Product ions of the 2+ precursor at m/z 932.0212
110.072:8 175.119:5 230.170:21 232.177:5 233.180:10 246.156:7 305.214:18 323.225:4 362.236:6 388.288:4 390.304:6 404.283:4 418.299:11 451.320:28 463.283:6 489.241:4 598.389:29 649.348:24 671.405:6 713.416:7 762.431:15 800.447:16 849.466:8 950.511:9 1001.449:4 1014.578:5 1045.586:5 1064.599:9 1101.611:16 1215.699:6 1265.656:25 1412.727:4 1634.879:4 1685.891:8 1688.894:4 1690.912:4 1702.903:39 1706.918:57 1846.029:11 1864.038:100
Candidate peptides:
  [+304.2071]-GTGEISTLSDFK[+304.2071]: 0.99
PTMs: a TMTpro tag on the N-terminus and a TMTpro tag on K12
Error: -0.2 ppm
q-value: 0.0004
Source protein: Neural cell adhesion molecule 1 (NCAM1, A0A9F5MQT0)
Location: 579-590
Fragment annotation: y2 598.389 | y1 451.320 | b10 1265.656 | b4 649.348 | tag ion 305.214 | y4 800.447 | y7 1101.611 | b5 762.431 | b7 950.511 | b6 849.466 | y3 713.416 | b1 362.236 | b2 463.283 | y6 1014.578 | b8-H2O 1045.586 | b11 1412.727

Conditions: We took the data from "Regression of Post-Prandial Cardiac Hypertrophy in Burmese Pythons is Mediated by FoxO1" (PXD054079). The analysed material came from Python bivittatus. Conditions of this sample: material: heart ventricle tissue; mixed: pooled feeding timepoints (TMT multiplex). Digest: trypsin. Instrument used: Q Exactive HF-X. The peak lists were processed by MaxQuant, which moves fragments of known charge to their 1+ m/z.